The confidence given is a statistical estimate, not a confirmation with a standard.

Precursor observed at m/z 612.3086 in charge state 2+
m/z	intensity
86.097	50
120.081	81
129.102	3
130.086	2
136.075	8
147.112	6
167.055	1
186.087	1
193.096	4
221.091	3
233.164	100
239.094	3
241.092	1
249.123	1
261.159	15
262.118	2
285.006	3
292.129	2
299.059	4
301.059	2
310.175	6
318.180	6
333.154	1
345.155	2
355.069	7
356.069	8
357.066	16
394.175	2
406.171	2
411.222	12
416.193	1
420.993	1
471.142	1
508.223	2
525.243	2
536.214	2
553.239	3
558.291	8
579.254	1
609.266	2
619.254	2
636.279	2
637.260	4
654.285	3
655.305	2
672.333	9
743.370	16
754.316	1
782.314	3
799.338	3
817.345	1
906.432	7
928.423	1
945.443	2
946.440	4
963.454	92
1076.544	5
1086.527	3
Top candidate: FIGYANFTYK
Confidence: secure
Molecular formula: C61H82N12O15; Theoretical neutral mass: 1222.6023 Da; Intensity explained: 83%; Cleavages seen: 9 of 9; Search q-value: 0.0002; Organism: Flavobacterium johnsoniae; Residues the ladder does not order: none
Peak annotations: 233.16 a2; 963.45 y8; 120.08 immonium F; 86.10 immonium L/I; 743.37 y6; 261.16 b2; 411.22 y3; 672.33 y5; 136.08 immonium Y; 558.29 y4; 906.43 y7; 318.18 b3; 310.18 y2; 147.11 y1; 1076.54 y9; 193.10 int(GY-CO); 221.09 int(GY); 129.10 y1-H2O; 945.44 y8-H2O; 130.09 y1-NH3; 292.13 int(GYA); 655.31 y5-NH3; 406.17 int(GYAN); 262.12 int(NF); 186.09 int(AN); 333.15 int(ANF); 249.12 int(FT)

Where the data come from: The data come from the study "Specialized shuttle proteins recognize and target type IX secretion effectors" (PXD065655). Organism(s): Flavobacterium johnsoniae. The sample: strain: CJ1827 (streptomycin-resistant derivative of ATCC 17061); material: cell lysate; medium: Casitone Yeast Extract (CYE); extract: anti-GFP co-immunoprecipitation after DSSO cross-linking. Protease for the digest: trypsin. Recorded on Q Exactive Plus. The software merged each recognised isotope cluster into one peak at charge 1.